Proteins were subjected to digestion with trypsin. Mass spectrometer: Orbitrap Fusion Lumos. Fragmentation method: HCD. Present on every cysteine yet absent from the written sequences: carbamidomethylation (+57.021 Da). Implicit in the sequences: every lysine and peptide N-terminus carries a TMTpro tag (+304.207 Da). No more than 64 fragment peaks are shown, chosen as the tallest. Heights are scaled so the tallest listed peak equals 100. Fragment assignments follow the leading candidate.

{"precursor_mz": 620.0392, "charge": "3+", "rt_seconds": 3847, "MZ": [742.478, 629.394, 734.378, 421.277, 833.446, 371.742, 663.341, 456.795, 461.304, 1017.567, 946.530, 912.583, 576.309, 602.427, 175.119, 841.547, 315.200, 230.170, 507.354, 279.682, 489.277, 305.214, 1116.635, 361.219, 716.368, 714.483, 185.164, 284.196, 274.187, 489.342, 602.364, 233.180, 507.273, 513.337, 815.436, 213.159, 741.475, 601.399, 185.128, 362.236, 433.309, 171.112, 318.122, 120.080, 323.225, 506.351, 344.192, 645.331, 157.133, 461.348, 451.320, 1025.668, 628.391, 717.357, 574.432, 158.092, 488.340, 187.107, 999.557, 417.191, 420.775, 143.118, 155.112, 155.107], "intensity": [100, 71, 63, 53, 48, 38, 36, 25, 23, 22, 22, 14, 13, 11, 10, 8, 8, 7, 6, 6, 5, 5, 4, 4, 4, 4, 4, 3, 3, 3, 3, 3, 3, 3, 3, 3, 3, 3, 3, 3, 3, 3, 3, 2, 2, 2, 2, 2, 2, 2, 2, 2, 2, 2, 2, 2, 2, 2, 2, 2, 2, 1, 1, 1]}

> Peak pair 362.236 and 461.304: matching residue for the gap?
gap=99.068; residue=valine (V); residue mass=99.068

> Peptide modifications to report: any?
No, none to report.

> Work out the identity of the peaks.
175.12 y1 | 274.19 y2 | 361.22 y3 | 489.28 y4 | 576.31 y5 | 663.34 y6 | 734.38 y7 | 833.45 y8 | 946.53 y9 | 1017.57 y10 | 1116.64 y11 | 362.24 b1 | 461.30 b2 | 629.39 b4 | 742.48 b5 | 841.55 b6 | 912.58 b7 | 1025.67 b8 | 158.09 y1-NH3 | 344.19 y3-NH3 | 645.33 y6-H2O | 716.37 y7-H2O | 717.36 y7-NH3 | 815.44 y8-H2O | 999.56 y10-H2O | 433.31 a2 | 601.40 a4 | 714.48 a5 | 143.12 internal VA-CO | 157.13 internal AL-CO | 171.11 internal VA | 185.13 internal AL | 185.16 internal LV-CO | 187.11 internal SV | 213.16 internal LV | 284.20 internal ALV | 305.21 tag ion

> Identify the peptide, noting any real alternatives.
GVPALVALVASSQSVR [firm, 99%]

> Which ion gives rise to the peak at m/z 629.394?
Peak at m/z 629.394, assigned b4: the first 4 residues (GVPA), charge 1+.

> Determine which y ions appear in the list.
y1, y2, y3, y4, y5, y6, y7, y8, y9, y10 and y11.